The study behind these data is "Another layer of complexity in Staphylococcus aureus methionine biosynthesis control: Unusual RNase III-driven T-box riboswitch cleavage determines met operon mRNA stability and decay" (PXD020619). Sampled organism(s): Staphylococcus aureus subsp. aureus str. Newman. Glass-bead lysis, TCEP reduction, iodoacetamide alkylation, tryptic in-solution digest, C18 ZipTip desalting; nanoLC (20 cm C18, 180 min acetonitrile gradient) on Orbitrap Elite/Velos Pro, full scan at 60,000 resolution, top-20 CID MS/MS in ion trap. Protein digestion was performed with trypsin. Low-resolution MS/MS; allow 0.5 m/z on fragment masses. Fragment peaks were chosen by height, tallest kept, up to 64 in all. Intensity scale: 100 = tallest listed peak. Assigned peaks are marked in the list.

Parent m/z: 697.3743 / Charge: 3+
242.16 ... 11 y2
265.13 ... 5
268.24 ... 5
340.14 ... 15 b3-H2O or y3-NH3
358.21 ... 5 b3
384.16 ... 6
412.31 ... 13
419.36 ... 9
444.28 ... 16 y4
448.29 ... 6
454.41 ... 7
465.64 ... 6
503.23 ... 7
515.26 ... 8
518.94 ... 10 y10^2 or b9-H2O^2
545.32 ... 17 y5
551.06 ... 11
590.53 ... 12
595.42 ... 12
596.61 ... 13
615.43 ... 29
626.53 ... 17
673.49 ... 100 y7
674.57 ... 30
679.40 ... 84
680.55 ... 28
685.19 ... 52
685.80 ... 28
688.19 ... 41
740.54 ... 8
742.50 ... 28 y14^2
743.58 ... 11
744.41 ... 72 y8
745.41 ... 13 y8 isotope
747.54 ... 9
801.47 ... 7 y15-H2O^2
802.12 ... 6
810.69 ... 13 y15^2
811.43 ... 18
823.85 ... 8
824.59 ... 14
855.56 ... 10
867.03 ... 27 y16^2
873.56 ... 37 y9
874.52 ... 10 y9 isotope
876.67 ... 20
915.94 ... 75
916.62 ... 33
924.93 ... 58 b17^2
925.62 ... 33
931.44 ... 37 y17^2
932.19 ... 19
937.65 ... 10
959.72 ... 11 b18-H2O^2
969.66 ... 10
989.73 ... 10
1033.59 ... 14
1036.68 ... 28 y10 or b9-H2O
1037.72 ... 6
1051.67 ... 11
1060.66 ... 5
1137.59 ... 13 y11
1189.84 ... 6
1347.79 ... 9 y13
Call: EVELK(+8)K(+8)PITYEAGATSDSK(+8)
Certainty: very high, 99%
Mods: a heavy SILAC label on K5, a heavy SILAC label on K6 and a heavy SILAC label on K19; Elemental formula: C72[13C]18H148N16[15N]6O33; Calculated mass: 2089.1005 Da; Cleavages seen: 12 of 18; Species: Staphylococcus aureus; Observed mass: 2089.101 Da